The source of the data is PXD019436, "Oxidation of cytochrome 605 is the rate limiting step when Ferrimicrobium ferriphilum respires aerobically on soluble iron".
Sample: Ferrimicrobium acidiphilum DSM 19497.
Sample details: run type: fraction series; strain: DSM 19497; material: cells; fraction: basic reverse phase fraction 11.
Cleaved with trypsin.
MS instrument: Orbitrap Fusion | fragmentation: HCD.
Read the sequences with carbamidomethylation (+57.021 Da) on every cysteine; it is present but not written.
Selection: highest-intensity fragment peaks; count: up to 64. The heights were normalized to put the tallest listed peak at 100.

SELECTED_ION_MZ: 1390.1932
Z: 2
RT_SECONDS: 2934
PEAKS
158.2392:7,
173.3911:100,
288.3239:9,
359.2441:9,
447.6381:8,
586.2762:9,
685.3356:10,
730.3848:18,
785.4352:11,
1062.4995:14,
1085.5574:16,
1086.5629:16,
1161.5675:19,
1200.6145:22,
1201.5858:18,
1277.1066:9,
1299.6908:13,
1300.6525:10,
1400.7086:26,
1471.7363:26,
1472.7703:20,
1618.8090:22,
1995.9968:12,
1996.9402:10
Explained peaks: 359.2441 y3 | 730.3848 y7 | 1085.5574 y12 | 1200.6145 y13 | 1299.6908 y14 | 1400.7086 y15 | 1471.7363 y16 | 1618.8090 y17 | 1995.9968 y20 | 685.3356 b6 | 1062.4995 b9 | 1161.5675 b10 | 1086.5629 y12 isotope
Best match: VVELDEVYDVFATVDGGGIAGQADAIR [0.90]
Molecular formula: C122H191N31O43 | Calculated monoisotopic mass: 2778.3712 Da | Precursor mass error: +0.2 ppm | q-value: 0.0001 | Observed mass: 2778.372 Da | Stretches of unproven order: V1-E6, Y8-D9, G16-A20, G21-D24, A25-R27